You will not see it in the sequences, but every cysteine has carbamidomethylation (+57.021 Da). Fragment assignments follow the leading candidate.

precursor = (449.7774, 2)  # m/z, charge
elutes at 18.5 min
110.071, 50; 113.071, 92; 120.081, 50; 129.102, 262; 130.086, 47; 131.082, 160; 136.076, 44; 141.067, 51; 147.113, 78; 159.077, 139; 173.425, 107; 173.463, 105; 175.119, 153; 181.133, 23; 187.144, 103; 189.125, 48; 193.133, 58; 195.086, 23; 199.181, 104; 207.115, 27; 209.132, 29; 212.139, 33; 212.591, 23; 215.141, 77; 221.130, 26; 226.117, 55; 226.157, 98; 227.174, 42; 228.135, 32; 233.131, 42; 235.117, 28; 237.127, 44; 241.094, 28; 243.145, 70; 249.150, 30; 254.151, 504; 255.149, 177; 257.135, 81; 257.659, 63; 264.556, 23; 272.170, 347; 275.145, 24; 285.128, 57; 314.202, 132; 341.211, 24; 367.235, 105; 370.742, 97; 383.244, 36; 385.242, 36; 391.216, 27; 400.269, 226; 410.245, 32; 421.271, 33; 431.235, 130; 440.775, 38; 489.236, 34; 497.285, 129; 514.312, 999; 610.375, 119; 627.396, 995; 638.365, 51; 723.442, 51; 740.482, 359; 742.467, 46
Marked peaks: y1 = 175.119, y2 = 272.170, y3 = 400.269, y4 = 514.312, y4(2+) = 257.659, y5 = 627.396, y5(2+) = 314.202, y6 = 740.482, y6(2+) = 370.742, y7(2+) = 421.271, b2 = 159.077, b4 = 385.242, y2-NH3 = 255.149, y3-NH3 = 383.244, y4-NH3 = 497.285, y5-NH3 = 610.375, b2-H2O = 141.067, b3-H2O = 254.151, b4-H2O = 367.235, a2 = 131.082, precursor-H2O(2+) = 440.775, internal TL-CO = 187.144, internal LL-CO = 199.181, internal TL = 215.141, internal KP = 226.157, internal LL = 227.174, internal LN = 228.135, internal NK = 243.145
Candidate: GTLLNKPR (99%)
Modified residues: none | Formula: C39H71N13O11 | Calculated monoisotopic mass: 897.5396 Da | Matched intensity: 74% | Cleavages seen: 7 of 7 | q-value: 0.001 | Source protein: Cell shape-determining protein MreB (ppx, D5RDX3) | Termini: one end was not made by the enzyme | Residues whose order the peaks leave open: none

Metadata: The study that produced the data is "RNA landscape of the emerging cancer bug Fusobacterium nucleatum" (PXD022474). Organism of origin: Fusobacterium nucleatum subsp. nucleatum ATCC 23726. Experimental condition: strain: ATCC 23726. For digestion, trypsin was used. MS instrument: Orbitrap Fusion | fragmentation: HCD.